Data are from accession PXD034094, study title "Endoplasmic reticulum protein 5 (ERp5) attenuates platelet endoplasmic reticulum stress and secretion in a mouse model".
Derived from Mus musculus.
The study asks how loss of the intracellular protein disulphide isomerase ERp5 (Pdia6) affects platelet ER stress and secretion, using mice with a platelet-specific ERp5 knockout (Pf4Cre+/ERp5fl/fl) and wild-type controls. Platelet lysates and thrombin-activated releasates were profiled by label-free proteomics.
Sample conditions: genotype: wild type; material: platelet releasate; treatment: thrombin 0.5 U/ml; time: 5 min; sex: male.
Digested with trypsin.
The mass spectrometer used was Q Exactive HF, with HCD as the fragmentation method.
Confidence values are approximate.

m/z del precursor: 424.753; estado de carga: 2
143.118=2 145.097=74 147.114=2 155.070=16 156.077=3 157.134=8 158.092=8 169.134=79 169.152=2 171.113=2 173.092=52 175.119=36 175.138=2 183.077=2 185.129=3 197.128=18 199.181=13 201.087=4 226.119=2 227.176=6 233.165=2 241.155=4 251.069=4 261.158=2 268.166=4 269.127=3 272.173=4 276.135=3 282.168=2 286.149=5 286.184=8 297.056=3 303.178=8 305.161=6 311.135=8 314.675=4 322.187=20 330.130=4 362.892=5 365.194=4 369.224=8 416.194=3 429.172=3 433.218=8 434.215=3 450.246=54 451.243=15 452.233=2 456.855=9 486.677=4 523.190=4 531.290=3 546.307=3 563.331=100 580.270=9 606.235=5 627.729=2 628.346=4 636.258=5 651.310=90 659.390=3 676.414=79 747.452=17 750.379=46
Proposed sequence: TAILFQR
Chance of being right: 99%
Modifications: none
Molecular formula: C39H65N11O10
Explained intensity: 53%
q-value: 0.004
Protein: Apolipoprotein B-100 (Apob, E9Q414)
Residues: 2302-2308
Species: Mus musculus
Precursor neutral mass: 847.491 Da
Residues whose order the peaks leave open: none
Labelled peaks: 563.331 y4 | 676.414 y5 | 145.097 a2 | 450.246 y3 | 173.092 b2 | 175.119 y1 | 747.452 y6 | 199.181 internal IL-CO | 433.218 y3-NH3 | 157.134 internal AI-CO | 158.092 y1-NH3 | 303.178 y2 | 227.176 internal IL | 286.149 y2-NH3 | 268.166 b3-H2O | 276.135 internal FQ | 546.307 y4-NH3 | 659.390 y5-NH3 | 185.129 internal AI | 282.168 y4(2+) | 233.165 internal LF-CO | 261.158 internal LF